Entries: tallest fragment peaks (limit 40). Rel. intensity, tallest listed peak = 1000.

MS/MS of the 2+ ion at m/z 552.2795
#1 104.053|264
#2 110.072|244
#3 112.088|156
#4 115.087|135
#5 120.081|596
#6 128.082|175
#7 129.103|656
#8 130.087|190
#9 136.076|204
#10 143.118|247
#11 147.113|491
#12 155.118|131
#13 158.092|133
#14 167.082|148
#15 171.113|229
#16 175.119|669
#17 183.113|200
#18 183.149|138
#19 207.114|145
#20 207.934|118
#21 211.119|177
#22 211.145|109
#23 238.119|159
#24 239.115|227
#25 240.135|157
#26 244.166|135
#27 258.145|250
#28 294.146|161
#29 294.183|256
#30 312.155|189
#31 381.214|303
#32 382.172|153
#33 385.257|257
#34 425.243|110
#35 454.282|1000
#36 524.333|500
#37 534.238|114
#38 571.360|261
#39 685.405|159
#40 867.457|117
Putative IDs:
#1 GTMENPISVR 90%
Molecular formula: C45H78N14O16S
Calculated monoisotopic mass: 1102.5441 Da
Precursor error: +0.3 ppm
Intensity explained: 16%
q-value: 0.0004
From protein: Cytochrome c oxidase subunit 4, mitochondrial (cox-4, P06809)
Taxon: Neurospora crassa
Order not shown by the fragments: G1-E4, P6-V9
Assignments: [(175.12, "y1 +R"), (571.36, "y5"), (685.41, "y6 +N"), (158.09, "y1-NH3"), (104.05, "immonium M"), (112.09, "immonium R-NH3")]

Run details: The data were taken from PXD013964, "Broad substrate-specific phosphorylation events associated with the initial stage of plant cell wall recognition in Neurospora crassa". This sample is of Neurospora crassa origin. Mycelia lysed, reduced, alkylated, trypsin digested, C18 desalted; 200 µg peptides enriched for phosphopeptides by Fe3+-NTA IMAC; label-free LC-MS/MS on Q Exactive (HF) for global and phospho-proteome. Recorded for this sample: strain: FGSC 2489; genotype: wild type; medium: Vogel's salts, pre-grown on 2% sucrose; treatment: glucomannodextrins; dose: 2 mM; time: 2 minute; extract: IMAC phosphopeptide enrichment. The enzyme used for digestion was trypsin.